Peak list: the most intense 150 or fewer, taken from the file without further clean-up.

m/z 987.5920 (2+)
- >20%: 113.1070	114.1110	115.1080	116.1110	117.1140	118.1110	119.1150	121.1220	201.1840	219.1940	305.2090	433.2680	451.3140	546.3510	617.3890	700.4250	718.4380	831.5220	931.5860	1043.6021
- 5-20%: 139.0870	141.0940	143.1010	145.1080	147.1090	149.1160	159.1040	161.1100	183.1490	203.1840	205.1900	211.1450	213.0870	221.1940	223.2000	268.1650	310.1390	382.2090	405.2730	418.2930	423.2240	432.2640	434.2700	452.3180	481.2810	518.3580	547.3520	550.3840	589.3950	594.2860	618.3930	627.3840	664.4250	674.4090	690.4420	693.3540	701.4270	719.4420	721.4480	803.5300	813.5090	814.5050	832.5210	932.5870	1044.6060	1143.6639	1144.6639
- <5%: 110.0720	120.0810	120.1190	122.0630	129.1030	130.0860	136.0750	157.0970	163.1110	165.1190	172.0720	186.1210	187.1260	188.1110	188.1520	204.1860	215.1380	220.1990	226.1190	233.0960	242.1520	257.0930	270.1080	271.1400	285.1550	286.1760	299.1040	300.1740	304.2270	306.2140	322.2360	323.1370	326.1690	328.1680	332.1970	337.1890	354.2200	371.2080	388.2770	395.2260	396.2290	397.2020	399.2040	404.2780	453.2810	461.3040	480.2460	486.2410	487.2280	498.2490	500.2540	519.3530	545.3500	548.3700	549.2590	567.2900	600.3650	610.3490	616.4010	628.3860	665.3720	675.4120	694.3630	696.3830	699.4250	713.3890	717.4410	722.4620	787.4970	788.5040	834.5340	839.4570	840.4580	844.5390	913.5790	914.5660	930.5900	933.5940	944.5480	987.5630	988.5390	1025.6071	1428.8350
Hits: {"(itraq8)-QLATLPDPLGNVK(itraq8)": 0.99}
Mods: an iTRAQ 8-plex tag on the N-terminus and an iTRAQ 8-plex tag on K13
Protein: Delta-1-pyrroline-5-carboxylate synthase (P5CS, B7GBH2)
Location: 395-407
Protein's organism: Phaeodactylum tricornutum
Order not shown by the fragments: P6-D7
Ion assignments: 451.3140 = y1; 550.3840 = y2; 664.4250 = y3; 721.4480 = y4; 834.5340 = y5; 931.5860 = y6; 1143.6639 = y8; 1428.8350 = y11; 433.2680 = b1; 546.3510 = b2; 617.3890 = b3; 718.4380 = b4; 831.5220 = b5; 1043.6021 = b7; 914.5660 = y6-NH3; 600.3650 = b3-NH3; 700.4250 = b4-H2O; 813.5090 = b5-H2O; 405.2730 = a1; 518.3580 = a2; 589.3950 = a3; 690.4420 = a4; 803.5300 = a5; 172.0720 = internal-GN; 183.1490 = internal-LP-CO; 211.1450 = internal-LP; 213.0870 = internal-PD; 215.1380 = internal-TL; 268.1650 = internal-PLG; 271.1400 = internal-GNV; 285.1550 = internal-LGN; 286.1760 = internal-LAT; 310.1390 = internal-PDP; 326.1690 = internal-LPD; 382.2090 = internal-PLGN; 423.2240 = internal-LPDP; 480.2460 = internal-PDPLG; 594.2860 = internal-PDPLGN; 305.2090 = whole tag; 113.1070 = tag reporter; 114.1110 = tag reporter; 115.1080 = tag reporter; 116.1110 = tag reporter; 117.1140 = tag reporter; 118.1110 = tag reporter; 119.1150 = tag reporter; 120.1190 = tag reporter; 121.1220 = tag reporter; 306.2140 = whole tag 13C; 434.2700 = b1 13C; 452.3180 = y1 13C; 547.3520 = b2 13C; 618.3930 = b3 13C; 701.4270 = b4-H2O 13C; 719.4420 = b4 13C; 814.5050 = b5-H2O 13C; 832.5210 = b5 13C; 932.5870 = y6 13C; 933.5940 = y6 13C2; 1044.6060 = b7 13C; 1144.6639 = y8 13C

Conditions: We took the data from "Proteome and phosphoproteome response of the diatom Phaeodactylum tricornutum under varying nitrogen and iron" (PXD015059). The biological material was derived from Phaeodactylum tricornutum. Experimental condition: material: cells. The protease here was trypsin. Mass spectrometer: LTQ Orbitrap Velos.